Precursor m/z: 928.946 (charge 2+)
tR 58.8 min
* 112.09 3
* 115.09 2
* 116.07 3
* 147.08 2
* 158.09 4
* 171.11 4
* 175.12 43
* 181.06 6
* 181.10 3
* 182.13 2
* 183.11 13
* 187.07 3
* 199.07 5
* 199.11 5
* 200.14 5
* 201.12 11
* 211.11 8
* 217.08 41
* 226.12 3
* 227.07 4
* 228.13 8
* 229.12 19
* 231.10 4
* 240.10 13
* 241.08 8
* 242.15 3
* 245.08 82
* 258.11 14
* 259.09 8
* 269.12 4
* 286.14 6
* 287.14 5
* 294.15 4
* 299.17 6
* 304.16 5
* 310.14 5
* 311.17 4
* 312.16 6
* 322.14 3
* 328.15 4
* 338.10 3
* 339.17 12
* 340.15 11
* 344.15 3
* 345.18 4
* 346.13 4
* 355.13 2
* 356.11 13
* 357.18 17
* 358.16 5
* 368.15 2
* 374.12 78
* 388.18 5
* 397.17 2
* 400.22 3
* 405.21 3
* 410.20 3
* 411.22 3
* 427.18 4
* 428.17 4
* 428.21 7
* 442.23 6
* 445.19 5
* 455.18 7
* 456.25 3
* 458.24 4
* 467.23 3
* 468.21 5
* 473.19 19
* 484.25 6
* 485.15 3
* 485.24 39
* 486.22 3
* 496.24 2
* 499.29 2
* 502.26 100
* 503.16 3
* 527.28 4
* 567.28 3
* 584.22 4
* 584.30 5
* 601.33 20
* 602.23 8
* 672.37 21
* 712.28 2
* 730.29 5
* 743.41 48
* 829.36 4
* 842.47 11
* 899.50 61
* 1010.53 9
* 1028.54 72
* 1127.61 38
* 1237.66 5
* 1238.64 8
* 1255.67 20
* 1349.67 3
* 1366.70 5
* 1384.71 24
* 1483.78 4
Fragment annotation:
* 175.12 = y1
* 304.16 = y2
* 405.21 = y3
* 502.26 = y4
* 601.33 = y5
* 672.37 = y6
* 743.41 = y7
* 842.47 = y8
* 899.50 = y9
* 1028.54 = y10
* 1127.61 = y11
* 1255.67 = y12
* 1384.71 = y13
* 1483.78 = y14
* 245.08 = b2
* 374.12 = b3
* 473.19 = b4
* 602.23 = b5
* 730.29 = b6
* 829.36 = b7
* 158.09 = y1-NH3
* 287.14 = y2-NH3
* 388.18 = y3-NH3
* 484.25 = y4-H2O
* 485.24 = y4-NH3
* 584.30 = y5-NH3
* 1010.53 = y10-H2O
* 1237.66 = y12-H2O
* 1238.64 = y12-NH3
* 1366.70 = y13-H2O
* 227.07 = b2-H2O
* 356.11 = b3-H2O
* 455.18 = b4-H2O
* 584.22 = b5-H2O
* 712.28 = b6-H2O
* 217.08 = a2
* 346.13 = a3
* 445.19 = a4
* 171.11 = VA internal
* 181.10 = PT-H2O internal
* 187.07 = EG internal
* 199.11 = PT internal
* 200.14 = QV-CO internal
* 201.12 = EV-CO internal
* 211.11 = EV-H2O internal
* 228.13 = QV internal
* 229.12 = EV internal
* 231.10 = TE internal
* 240.10 = EQ-H2O internal
* 241.08 = EE-H2O internal
* 242.15 = VAA internal
* 258.11 = EQ internal
* 259.09 = EE internal
* 286.14 = VEG internal
* 299.17 = GVAA internal
* 310.14 = PTE-H2O internal
* 328.15 = PTE internal
* 339.17 = VEQ-H2O internal
* 340.15 = EEV-H2O internal
* 357.18 = VEQ internal
* 358.16 = EEV internal
* 456.25 = VEQV internal
* 486.22 = EVEQ internal
* 112.09 = Imm-R-NH3
Peptide: DEEVEQVEGVAAVPTER
Posterior probability: 99%
Chemical formula: C77H125N21O32; Calculated monoisotopic mass: 1855.8800 Da; Explained intensity: 88%; Backbone bonds with an ion: 15 of 16; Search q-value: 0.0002; Measured neutral mass: 1855.877 Da

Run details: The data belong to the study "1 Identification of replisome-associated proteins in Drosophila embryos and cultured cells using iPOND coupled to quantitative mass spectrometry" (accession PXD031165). The sample was taken from Drosophila melanogaster. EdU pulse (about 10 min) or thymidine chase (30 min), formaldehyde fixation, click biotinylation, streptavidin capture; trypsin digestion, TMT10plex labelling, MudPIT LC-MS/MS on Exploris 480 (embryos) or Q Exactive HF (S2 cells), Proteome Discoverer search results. Experimental condition: extract: iPOND streptavidin pull-down of EdU-labelled nascent chromatin; multiplexed conditions: EdU pulse and thymidine chase replicates. enzyme=trypsin. Spectra were acquired by HCD fragmentation.